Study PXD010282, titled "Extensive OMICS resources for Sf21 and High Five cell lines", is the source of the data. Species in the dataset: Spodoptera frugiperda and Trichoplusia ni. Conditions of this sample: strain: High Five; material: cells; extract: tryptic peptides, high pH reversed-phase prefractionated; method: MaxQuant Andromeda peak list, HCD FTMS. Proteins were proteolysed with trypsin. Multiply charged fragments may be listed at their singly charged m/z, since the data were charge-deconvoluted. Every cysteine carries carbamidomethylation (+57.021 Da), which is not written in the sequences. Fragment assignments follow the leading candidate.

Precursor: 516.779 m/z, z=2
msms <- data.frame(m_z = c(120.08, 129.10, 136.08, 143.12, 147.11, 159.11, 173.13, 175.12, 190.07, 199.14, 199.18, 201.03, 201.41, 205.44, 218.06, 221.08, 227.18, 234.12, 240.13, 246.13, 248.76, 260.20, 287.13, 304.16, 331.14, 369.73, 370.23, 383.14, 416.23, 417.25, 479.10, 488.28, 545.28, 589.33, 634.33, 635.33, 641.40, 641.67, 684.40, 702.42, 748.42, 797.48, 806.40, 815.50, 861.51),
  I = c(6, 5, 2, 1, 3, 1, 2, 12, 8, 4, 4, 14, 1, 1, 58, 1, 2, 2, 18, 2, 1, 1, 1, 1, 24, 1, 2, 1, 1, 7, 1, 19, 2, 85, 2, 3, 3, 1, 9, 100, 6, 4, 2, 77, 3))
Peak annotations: y1 +R = 175.12; y2 +E = 304.16; y3 +L = 417.25; y4 +A = 488.28; y5 +T = 589.33; y6 +L = 702.42; y7 +L = 815.50; b2 +GC = 218.06; b3 +L = 331.14; b5 +LT = 545.28; y2-NH3 = 287.13; y6-H2O = 684.40; y7-H2O = 797.48; a2 = 190.07; int LL-CO = 199.18; int LL = 227.18
Best match: GCLLTALER
Estimated probability: 0.99
Not ruled out: none
Monoisotopic mass: 1031.5434 Da
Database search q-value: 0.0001
Neutral mass: 1031.543 Da
Order not fixed by the main ion series: G1-C2